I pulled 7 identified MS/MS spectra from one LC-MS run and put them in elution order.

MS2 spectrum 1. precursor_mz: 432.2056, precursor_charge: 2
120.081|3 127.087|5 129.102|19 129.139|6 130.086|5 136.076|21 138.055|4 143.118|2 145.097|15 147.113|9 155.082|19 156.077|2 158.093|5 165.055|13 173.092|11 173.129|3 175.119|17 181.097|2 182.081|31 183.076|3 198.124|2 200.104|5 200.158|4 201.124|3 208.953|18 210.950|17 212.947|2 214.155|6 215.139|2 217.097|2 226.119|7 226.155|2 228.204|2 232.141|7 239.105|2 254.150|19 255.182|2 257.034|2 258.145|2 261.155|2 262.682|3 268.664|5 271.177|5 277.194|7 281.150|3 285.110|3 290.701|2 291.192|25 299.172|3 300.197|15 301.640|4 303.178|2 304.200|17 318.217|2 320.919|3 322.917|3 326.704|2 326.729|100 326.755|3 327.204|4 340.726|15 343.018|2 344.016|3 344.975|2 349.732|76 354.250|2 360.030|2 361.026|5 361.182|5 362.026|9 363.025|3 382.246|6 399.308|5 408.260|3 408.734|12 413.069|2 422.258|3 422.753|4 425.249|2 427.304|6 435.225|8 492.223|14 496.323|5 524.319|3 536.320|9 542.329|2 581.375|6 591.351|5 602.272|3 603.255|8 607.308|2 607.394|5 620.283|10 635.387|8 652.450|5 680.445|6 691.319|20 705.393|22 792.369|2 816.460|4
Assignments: y6 691.319 | b2-H2O 155.082 | y1 175.119 | a2 145.097 | y4 492.223 | b2 173.092 | y5 620.283 | y5-NH3 603.255 | b3-H2O 226.119 | y2 232.141 | y3 361.182 | y1-NH3 158.093 | y5-H2O++ 301.640 | y5-H2O 602.272 | y7 792.369
Best hit: ATAQMEGR (99%)
Molecular formula: C33H58N12O13S; Mass error: -0.1 ppm

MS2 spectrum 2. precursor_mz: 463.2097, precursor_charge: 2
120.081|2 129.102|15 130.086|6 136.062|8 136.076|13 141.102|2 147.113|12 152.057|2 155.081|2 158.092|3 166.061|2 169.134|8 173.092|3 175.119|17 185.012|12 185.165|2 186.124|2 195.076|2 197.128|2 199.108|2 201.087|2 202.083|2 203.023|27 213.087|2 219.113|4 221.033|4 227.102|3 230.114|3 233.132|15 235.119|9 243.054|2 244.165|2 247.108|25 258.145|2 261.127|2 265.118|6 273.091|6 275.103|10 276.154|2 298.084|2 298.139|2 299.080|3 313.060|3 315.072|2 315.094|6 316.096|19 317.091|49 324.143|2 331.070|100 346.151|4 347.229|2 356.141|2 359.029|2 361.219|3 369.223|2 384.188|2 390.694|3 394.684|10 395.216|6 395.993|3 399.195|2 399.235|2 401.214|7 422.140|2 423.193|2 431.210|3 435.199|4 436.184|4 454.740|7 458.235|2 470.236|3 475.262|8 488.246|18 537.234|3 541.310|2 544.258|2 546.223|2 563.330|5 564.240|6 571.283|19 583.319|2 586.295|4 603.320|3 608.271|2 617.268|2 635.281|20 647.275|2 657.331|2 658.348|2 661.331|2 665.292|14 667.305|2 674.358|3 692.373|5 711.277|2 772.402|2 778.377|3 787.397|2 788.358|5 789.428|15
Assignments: y1-H2O 129.102 | a2 233.132 | y6 665.292 | y1 147.113 | y1-NH3 130.086 | y3 436.184 | y4 537.234 | parent-CH4SO++ 431.210 | y7 778.377 | b2 261.127 | y5 608.271 | y6-H2O++ 324.143 | y6-H2O 647.275 | b2-CH4SO 197.128 | y2 276.154 | y2-H2O 258.145
Best hit: M[Oxidation]LGATC[Carbamidomethyl]EK (90%)
Molecular formula: C36H64N10O14S2; Mass error: +0.4 ppm
Likely co-fragmented peptide: HPEAEM[Oxidation]AQNSVR, 3+, precursor 462.21. Ions: y1 175.119 | b2 235.119 | y3 361.219 | b4 435.199 | y4 475.262 | b5 564.240 | y5 603.320 | y6 674.358 | b6 711.277

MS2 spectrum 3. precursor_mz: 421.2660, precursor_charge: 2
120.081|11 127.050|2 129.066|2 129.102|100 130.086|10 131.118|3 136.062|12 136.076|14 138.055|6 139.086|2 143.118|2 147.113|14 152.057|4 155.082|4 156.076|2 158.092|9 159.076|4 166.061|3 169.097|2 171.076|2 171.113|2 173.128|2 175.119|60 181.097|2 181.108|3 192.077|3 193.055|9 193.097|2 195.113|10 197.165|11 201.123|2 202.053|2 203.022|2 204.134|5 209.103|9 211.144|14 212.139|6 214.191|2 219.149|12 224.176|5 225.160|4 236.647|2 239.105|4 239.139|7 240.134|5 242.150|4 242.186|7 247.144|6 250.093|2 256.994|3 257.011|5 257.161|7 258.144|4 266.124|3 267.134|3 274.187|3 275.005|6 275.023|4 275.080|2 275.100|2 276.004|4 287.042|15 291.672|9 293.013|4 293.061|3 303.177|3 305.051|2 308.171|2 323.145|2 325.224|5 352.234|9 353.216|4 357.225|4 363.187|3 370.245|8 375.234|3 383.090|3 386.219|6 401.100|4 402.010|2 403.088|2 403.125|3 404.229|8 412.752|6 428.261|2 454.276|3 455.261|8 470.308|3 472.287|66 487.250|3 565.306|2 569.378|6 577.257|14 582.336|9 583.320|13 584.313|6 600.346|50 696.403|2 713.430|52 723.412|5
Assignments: y4 472.287 | y1 175.119 | y6 713.430 | y5 600.346 | y5-NH3 583.320 | y1-NH3 158.092 | y5-H2O 582.336 | y5-H2O++ 291.672 | b3-H2O 352.234 | b3 370.245 | y4-NH3 455.261 | b2 242.186 | y2-NH3 257.161 | parent-NH3++ 412.752 | b2-H2O 224.176 | int. LQ 242.150 | b2-NH3 225.160 | y3-H2O 357.225 | b3-NH3 353.216 | y4-H2O 454.276 | y3 375.234 | y2 274.187 | a2 214.191 | int. TV 201.123 | y4++ 236.647 | y6-NH3 696.403 | int. TV-CO 173.128
Best hit: KLQPTVR (99%)
Molecular formula: C37H68N12O10; Mass error: -0.8 ppm

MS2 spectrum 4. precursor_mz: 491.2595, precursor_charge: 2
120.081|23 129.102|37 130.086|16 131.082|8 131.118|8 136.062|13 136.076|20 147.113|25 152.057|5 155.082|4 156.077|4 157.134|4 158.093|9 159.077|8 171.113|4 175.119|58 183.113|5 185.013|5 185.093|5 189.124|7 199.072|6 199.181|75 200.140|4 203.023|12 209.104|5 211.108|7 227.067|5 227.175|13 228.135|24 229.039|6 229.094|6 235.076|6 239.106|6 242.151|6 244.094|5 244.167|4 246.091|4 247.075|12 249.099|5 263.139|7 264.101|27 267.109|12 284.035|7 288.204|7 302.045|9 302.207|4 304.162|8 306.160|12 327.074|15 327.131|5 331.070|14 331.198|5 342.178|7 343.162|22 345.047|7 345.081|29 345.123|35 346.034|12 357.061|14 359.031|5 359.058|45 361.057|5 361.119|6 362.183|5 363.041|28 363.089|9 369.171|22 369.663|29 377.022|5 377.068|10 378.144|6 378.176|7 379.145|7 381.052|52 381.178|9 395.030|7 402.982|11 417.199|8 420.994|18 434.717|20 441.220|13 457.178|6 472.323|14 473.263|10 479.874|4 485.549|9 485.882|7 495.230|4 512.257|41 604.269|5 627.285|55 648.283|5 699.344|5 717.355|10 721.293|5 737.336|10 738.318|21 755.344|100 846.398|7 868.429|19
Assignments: y6 755.344 | a2 199.181 | y1 175.119 | y5 627.285 | y4 512.257 | y6-NH3++ 369.663 | y6-H2O++ 369.171 | y6-NH3 738.318 | y7++ 434.717 | y7 868.429 | y3 441.220 | b2 227.175 | y6-H2O 737.336 | y1-NH3 158.093 | y2 304.162 | y6++ 378.176 | y4-NH3 495.230
Best hit: LLQDAHER (99%)
Molecular formula: C41H68N14O14; Mass error: +0.5 ppm

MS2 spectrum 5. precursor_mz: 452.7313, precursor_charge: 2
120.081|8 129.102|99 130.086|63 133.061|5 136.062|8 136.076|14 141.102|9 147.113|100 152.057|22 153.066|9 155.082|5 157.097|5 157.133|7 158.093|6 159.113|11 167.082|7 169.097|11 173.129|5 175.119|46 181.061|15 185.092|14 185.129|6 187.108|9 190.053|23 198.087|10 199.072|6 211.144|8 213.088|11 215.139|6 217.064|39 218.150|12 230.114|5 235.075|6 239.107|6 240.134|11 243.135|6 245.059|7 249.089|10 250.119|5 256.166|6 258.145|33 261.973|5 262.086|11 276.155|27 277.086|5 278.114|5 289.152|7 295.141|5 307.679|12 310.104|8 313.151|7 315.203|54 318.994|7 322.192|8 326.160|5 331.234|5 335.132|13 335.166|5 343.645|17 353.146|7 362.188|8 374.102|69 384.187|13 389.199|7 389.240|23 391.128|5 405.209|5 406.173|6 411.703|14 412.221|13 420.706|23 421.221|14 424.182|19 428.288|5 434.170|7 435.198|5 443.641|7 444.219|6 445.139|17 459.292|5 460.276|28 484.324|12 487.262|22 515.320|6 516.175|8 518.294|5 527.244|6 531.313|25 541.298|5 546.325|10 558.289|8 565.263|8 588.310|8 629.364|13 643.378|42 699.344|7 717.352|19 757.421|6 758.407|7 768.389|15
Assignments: y1 147.113 | y1-H2O 129.102 | y1-NH3 130.086 | y6 643.378 | b2 262.086 | b2-CH4SO 198.087 | y5 546.325 | y6++ 322.192 | b2-NH3 245.059 | y7 757.421 | parent-NH3++ 444.219 | b3-CH4SO 295.141 | y4 459.292 | y3 331.234
Best hit: M[Oxidation]NPSQALK (99%)
Molecular formula: C37H65N11O13S; Mass error: -0.4 ppm

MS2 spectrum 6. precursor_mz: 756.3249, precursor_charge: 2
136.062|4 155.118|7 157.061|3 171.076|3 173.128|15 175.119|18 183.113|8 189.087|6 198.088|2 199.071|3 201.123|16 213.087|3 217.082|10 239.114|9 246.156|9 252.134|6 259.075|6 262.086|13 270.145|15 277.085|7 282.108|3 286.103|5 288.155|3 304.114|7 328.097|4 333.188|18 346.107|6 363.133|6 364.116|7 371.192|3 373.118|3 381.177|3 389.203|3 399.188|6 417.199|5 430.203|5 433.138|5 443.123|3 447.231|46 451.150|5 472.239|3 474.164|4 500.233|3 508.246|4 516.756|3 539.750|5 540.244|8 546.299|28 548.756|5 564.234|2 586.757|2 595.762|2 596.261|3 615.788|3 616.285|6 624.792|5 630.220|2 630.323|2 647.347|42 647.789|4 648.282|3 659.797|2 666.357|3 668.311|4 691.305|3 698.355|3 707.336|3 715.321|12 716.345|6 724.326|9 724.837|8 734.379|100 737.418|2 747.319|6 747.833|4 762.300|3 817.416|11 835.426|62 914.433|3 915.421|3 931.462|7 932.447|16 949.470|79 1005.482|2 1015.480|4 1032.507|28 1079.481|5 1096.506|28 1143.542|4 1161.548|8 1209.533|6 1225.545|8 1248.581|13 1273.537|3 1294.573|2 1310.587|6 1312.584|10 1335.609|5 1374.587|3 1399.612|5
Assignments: y1 175.119 | parent-CH4SO++ 724.326 | b2 239.114 | parent-H2O++ 747.319 | y11-CH4SO 1209.533 | y12-CH4SO 1310.587 | y12 1374.587 | y11 1273.537 | y6 666.357 | y8 914.433
Best hit: HTDDEM[Oxidation]TGYVATR (90%)
Molecular formula: C61H94N18O25S; Mass error: -0.4 ppm
Likely co-fragmented peptide: LSSEM[Oxidation]NTSTVNSAR, 2+, precursor 756.85. Ions: b2 201.123 | y2 246.156 | b3 288.155 | y3 333.188 | b4 417.199 | y4 447.231 | y5 546.299 | b5 564.234 | y6 647.347 | y7 734.379 | y8 835.426 | y9 949.470 | y10 1096.506 | y11 1225.545 | y12 1312.584 | y13 1399.612

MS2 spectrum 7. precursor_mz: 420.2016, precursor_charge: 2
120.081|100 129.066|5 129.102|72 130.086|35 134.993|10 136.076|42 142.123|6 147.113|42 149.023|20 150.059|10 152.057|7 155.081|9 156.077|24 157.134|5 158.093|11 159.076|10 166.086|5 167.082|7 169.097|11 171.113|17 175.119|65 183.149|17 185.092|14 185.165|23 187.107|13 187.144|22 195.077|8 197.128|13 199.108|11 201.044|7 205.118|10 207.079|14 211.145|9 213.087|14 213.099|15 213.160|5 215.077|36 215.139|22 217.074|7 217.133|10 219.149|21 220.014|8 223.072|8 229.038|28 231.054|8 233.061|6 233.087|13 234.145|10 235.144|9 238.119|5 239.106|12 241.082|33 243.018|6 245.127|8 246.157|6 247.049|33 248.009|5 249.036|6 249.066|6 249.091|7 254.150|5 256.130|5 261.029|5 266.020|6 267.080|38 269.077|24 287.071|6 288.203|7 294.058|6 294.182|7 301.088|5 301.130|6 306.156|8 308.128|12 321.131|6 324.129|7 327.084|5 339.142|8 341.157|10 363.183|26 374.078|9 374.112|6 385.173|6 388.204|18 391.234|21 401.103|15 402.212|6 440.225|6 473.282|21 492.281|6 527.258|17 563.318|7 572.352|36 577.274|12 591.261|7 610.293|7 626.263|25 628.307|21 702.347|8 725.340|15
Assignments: imm. F 120.081 | y1-H2O 129.102 | y1 147.113 | y1-NH3 130.086 | y3 391.234 | parent-CH4SO++ 388.204 | b2-CH4SO 213.087 | a2 249.091 | y5 563.318 | y2 294.182 | y4 492.281 | b4-CH4SO 385.173
Best hit: M[Oxidation]EATPFK (99%)
Molecular formula: C37H58N8O12S; Mass error: -1.0 ppm

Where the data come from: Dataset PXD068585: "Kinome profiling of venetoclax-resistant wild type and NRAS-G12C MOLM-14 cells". Origin (species): Homo sapiens. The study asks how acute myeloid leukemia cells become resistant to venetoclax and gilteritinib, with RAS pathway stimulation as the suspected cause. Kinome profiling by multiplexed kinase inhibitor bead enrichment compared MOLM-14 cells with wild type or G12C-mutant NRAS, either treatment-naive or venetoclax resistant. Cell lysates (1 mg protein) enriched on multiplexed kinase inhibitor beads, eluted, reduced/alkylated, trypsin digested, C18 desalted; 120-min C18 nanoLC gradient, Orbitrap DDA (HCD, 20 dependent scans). Sample conditions: strain: MOLM-14; material: cells; genotype: NRAS G12C; extract: multiplexed kinase inhibitor bead enrichment. The protease here was trypsin. The instrument in this experiment was Q Exactive HF; ions were fragmented by HCD.